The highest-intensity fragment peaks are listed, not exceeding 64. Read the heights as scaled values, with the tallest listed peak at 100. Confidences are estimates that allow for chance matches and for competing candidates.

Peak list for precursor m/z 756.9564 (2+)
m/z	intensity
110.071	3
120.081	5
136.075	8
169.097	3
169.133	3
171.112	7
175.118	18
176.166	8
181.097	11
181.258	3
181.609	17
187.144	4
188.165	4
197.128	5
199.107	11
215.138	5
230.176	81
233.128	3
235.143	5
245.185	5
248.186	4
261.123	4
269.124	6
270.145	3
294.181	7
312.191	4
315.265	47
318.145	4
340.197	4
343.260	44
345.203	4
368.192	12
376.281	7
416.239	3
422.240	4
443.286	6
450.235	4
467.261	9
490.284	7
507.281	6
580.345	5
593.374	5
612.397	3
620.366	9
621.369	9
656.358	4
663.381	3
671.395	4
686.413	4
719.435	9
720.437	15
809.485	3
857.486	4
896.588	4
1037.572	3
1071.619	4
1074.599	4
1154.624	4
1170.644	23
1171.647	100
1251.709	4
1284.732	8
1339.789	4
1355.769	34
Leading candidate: no confident match
Neutral mass: 1511.898 Da

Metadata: Taxonomy: Escherichia coli. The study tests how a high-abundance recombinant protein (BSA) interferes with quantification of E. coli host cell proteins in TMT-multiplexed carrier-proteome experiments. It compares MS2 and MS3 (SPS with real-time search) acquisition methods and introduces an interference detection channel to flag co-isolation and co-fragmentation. Conditions of this sample: strain: DH5-alpha; material: cell lysate digest; medium: LB broth. Digestion: trypsin. Precursors were fragmented using HCD; instrument: Orbitrap Fusion.